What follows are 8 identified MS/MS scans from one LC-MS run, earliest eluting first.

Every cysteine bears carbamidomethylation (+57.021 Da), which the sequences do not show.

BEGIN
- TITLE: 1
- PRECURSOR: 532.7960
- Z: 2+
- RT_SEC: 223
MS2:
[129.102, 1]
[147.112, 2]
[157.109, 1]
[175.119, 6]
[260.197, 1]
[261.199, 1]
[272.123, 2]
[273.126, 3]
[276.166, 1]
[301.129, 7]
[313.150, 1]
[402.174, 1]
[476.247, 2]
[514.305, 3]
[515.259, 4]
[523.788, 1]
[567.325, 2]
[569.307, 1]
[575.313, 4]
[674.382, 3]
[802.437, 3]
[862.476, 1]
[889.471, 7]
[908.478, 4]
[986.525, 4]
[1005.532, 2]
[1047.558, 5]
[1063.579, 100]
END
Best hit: RPLEAPPER
Est. probability: 0.90
Modified residues: none
Elemental formula: C46H77N15O14
Mass error: +0.0 ppm
Share of listed intensity explained: 9%
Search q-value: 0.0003
What each peak is: y1 at 175.12, y5 at 569.31, y8 at 908.48, b5 at 567.33, y1-H2O at 157.11, p-H2O(2+) at 523.79

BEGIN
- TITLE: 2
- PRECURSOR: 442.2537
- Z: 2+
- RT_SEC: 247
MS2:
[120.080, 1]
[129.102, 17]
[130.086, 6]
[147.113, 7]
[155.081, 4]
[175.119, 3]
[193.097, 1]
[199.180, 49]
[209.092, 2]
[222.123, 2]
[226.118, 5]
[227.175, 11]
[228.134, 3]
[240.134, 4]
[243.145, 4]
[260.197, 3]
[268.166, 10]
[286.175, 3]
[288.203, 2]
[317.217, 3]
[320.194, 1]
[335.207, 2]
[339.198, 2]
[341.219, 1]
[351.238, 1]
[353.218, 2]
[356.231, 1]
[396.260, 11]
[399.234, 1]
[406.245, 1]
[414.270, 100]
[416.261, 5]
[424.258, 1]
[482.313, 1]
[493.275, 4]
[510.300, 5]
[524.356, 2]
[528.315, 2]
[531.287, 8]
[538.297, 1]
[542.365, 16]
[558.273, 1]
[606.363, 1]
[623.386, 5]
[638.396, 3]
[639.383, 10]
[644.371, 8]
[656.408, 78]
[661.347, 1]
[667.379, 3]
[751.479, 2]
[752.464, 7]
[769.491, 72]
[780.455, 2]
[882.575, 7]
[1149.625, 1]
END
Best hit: [-17.0265]-QKLDQLR
Est. probability: 0.90
Modified residues: cyclisation to pyroglutamate on the N-terminus
Elemental formula: C38H66N12O12
Mass error: +0.6 ppm
Share of listed intensity explained: 7%
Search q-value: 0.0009
What each peak is: y1 at 175.12, y2 at 288.20, y3 at 416.26, y4 at 531.29, y5 at 644.37, b2 at 240.13, b3 at 353.22, y3-NH3 at 399.23, b2-H2O at 222.12, b3-H2O at 335.21

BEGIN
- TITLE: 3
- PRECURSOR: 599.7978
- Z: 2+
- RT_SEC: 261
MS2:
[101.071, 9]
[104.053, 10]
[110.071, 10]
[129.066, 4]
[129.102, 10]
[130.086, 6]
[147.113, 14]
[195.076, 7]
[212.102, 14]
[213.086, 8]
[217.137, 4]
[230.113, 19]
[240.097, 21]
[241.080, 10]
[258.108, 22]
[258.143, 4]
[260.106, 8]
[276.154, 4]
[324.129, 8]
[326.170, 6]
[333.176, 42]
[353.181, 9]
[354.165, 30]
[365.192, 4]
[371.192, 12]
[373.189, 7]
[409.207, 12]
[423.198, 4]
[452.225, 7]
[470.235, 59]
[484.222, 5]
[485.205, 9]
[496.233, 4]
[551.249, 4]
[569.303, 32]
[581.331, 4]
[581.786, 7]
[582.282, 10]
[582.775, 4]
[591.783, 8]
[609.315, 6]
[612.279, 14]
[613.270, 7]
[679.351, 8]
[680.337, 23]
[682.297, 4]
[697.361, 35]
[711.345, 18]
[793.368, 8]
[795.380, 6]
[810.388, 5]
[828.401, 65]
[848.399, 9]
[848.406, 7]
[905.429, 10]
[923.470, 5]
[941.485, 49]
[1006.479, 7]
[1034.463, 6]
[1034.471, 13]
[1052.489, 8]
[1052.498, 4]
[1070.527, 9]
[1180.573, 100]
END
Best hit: QELMQVHGEK
Est. probability: 0.99
Modified residues: none
Elemental formula: C50H83N15O17S
Mass error: -0.1 ppm
Share of listed intensity explained: 72%
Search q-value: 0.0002
What each peak is: y1 at 147.11, y2 at 276.15, y3 at 333.18, y4 at 470.24, y5 at 569.30, y6 at 697.36, y7 at 828.40, y8 at 941.49, y9 at 1070.53, b2 at 258.11, b3 at 371.19, b9 at 1052.49, y1-H2O at 129.10, y1-NH3 at 130.09, y2-H2O at 258.14, y4-H2O at 452.23, y6-H2O at 679.35, y6-NH3 at 680.34, y7-H2O at 810.39, y8-H2O at 923.47, b2-H2O at 240.10, b2-NH3 at 241.08, b3-H2O at 353.18, b3-NH3 at 354.17, b4-H2O at 484.22, b4-NH3 at 485.21, b5-H2O at 612.28, b6-H2O at 711.35, b7-H2O at 848.41, b8-H2O at 905.43, b9-H2O at 1034.47, a1 at 101.07, a2 at 230.11, int(MQ) at 260.11, int(HGE) at 324.13, int(QVH) at 365.19, int(LMQ) at 373.19, int(VHGE) at 423.20, int(MQVH) at 496.23, Imm-M at 104.05, Imm-H at 110.07

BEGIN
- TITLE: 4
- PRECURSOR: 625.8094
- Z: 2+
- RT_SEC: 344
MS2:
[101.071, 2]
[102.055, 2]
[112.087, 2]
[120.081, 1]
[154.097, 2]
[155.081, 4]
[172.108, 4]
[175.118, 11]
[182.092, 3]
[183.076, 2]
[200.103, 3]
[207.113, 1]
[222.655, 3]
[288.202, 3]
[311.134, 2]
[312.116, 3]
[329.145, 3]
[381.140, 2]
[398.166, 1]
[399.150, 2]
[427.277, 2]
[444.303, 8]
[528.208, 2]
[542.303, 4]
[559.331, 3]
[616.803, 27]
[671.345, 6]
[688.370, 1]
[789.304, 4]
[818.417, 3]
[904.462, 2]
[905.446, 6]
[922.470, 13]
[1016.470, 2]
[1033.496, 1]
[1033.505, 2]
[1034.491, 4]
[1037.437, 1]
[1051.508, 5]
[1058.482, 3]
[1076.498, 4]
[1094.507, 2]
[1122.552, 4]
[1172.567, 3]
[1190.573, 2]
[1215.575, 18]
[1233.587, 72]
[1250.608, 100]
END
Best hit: QAESFEDLRR
Est. probability: 0.98
Modified residues: none
Elemental formula: C52H83N17O19
Mass error: -0.7 ppm
Share of listed intensity explained: 67%
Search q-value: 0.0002
What each peak is: y1 at 175.12, y3 at 444.30, y4 at 559.33, y5 at 688.37, y7 at 922.47, y8 at 1051.51, y9 at 1122.55, b2 at 200.10, b3 at 329.15, b9 at 1076.50, y3-NH3 at 427.28, y4-NH3 at 542.30, y5-NH3 at 671.35, y6-NH3 at 818.42, y7-H2O at 904.46, y7-NH3 at 905.45, y8-H2O at 1033.51, y8-NH3 at 1034.49, b2-H2O at 182.09, b2-NH3 at 183.08, b3-H2O at 311.13, b3-NH3 at 312.12, b4-H2O at 398.17, b4-NH3 at 399.15, b7-H2O at 789.30, b9-H2O at 1058.48, a1 at 101.07, a2 at 172.11, p-H2O(2+) at 616.80, p at 1250.61, Imm-E at 102.06, Imm-R-NH3 at 112.09, Imm-F at 120.08

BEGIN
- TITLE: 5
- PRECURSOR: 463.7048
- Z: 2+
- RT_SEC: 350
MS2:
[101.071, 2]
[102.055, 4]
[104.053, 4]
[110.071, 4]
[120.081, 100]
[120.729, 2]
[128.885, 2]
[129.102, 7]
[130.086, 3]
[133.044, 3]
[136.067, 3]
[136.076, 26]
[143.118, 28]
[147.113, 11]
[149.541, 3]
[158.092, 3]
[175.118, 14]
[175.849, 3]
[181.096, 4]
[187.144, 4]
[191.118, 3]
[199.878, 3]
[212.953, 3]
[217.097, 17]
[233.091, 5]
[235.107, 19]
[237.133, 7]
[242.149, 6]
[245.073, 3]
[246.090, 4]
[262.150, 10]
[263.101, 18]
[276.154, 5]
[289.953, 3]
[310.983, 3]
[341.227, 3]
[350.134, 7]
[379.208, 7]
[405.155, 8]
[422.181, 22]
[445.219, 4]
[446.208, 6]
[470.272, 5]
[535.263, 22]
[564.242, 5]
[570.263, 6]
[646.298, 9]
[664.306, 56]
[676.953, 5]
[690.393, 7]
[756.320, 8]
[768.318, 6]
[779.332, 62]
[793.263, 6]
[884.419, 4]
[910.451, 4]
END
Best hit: FDELCSR
Est. probability: 0.99
Modified residues: only the fixed ones
Elemental formula: C38H59N11O14S
Mass error: -1.4 ppm
Share of listed intensity explained: 58%
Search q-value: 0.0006
What each peak is: y1 at 175.12, y2 at 262.15, y3 at 422.18, y4 at 535.26, y5 at 664.31, y6 at 779.33, b2 at 263.10, y1-NH3 at 158.09, y3-NH3 at 405.16, y5-H2O at 646.30, a2 at 235.11, Imm-E at 102.06, Imm-F at 120.08, Imm-C(cam) at 133.04

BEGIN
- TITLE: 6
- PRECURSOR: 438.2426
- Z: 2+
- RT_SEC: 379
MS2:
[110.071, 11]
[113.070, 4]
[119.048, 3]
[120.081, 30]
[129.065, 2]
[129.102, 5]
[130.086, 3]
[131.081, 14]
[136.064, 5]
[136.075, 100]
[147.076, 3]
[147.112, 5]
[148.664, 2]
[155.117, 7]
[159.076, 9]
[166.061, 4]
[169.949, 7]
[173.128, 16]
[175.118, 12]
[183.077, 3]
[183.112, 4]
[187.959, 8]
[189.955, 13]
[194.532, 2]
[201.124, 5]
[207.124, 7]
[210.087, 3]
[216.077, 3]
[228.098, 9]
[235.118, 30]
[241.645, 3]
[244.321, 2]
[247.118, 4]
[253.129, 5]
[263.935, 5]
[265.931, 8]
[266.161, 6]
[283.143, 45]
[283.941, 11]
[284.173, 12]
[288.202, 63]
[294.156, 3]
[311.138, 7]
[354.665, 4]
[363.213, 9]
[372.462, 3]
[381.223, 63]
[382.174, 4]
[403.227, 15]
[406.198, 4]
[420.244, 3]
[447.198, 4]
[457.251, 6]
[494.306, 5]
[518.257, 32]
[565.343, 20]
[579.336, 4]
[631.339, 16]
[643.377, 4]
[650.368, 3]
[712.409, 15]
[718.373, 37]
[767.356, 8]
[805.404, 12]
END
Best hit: YFALPHK
Est. probability: 0.99
Modified residues: none
Elemental formula: C44H62N10O9
Mass error: +0.6 ppm
Share of listed intensity explained: 49%
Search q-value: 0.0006
What each peak is: y1 at 147.11, y2 at 284.17, y3 at 381.22, y4 at 494.31, y5 at 565.34, y6 at 712.41, b2 at 311.14, b3 at 382.17, y1-H2O at 129.10, y1-NH3 at 130.09, y2-H2O at 266.16, y3-H2O at 363.21, a2 at 283.14, int(PH-CO) at 207.12, int(PH) at 235.12, Imm-H at 110.07, Imm-F at 120.08, Imm-Y at 136.08

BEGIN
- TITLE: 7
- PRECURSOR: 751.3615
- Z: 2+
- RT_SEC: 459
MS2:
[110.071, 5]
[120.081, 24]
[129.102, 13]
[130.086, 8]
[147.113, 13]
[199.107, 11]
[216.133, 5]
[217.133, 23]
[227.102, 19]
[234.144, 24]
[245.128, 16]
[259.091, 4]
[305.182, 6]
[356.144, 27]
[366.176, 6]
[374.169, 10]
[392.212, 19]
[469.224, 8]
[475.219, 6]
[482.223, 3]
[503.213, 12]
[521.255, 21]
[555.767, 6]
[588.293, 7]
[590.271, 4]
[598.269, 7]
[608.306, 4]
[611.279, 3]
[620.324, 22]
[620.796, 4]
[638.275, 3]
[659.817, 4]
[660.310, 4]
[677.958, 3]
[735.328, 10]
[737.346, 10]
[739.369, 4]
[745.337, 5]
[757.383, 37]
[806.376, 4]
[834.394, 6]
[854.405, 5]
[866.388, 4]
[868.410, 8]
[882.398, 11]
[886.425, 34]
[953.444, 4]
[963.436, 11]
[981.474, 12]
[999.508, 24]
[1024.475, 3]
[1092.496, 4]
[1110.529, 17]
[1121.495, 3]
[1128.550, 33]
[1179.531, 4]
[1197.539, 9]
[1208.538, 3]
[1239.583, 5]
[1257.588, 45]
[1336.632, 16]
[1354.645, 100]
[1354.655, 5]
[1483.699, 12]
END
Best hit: FPEELEHVESASK
Est. probability: 0.99
Modified residues: none
Elemental formula: C66H100N16O24
Mass error: -0.8 ppm
Share of listed intensity explained: 84%
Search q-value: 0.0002
What each peak is: y1 at 147.11, y2 at 234.14, y3 at 305.18, y4 at 392.21, y5 at 521.26, y6 at 620.32, y7 at 757.38, y8 at 886.43, y9 at 999.51, y10 at 1128.55, y11 at 1257.59, y12 at 1354.65, b2 at 245.13, b3 at 374.17, b4 at 503.21, b6 at 745.34, b7 at 882.40, b8 at 981.47, b10 at 1197.54, y1-H2O at 129.10, y1-NH3 at 130.09, y2-H2O at 216.13, y7-H2O at 739.37, y8-H2O at 868.41, y11-H2O at 1239.58, y12-H2O at 1336.63, b9-H2O at 1092.50, b10-H2O at 1179.53, b10-H2O(2+) at 590.27, a2 at 217.13, a4 at 475.22, a7 at 854.41, int(PE-CO) at 199.11, int(PE) at 227.10, int(EE) at 259.09, int(PEE) at 356.14, int(EHV) at 366.18, int(PEELE) at 598.27, int(PEELEH) at 735.33, Imm-H at 110.07, Imm-F at 120.08

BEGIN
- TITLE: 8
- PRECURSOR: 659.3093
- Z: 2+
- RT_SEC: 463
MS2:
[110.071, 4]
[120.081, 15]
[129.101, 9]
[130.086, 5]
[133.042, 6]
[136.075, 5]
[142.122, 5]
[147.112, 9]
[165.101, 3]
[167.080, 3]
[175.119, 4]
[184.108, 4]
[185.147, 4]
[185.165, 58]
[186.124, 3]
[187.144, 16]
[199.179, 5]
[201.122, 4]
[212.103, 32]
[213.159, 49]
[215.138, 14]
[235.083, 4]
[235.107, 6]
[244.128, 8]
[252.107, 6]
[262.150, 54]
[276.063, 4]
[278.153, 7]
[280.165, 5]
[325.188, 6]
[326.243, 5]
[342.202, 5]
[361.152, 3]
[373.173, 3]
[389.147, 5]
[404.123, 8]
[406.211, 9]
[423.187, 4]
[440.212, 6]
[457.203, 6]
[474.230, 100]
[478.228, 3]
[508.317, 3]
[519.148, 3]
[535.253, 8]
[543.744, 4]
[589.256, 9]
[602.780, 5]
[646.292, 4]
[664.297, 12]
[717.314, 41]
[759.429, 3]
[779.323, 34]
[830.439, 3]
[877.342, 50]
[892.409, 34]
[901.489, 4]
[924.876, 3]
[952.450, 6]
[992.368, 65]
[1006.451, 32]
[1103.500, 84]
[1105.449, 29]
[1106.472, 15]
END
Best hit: VLLDCGADPDSR
Est. probability: 0.99
Modified residues: only the fixed ones
Elemental formula: C53H88N16O21S
Mass error: +0.7 ppm
Share of listed intensity explained: 52%
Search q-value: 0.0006
What each peak is: y1 at 175.12, y2 at 262.15, y4 at 474.23, y5 at 589.26, y7 at 717.31, y8 at 877.34, y9 at 992.37, y10 at 1105.45, b2 at 213.16, b3 at 326.24, y4-NH3 at 457.20, a2 at 185.17, int(DC) at 276.06, int(LLD) at 342.20, int(LDC) at 389.15, int(DCGA) at 404.12, Imm-C(cam) at 133.04

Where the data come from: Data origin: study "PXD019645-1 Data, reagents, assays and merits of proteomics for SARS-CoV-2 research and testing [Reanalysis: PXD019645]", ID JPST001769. Proteins were proteolysed with trypsin. The instrument used was Orbitrap Fusion Lumos.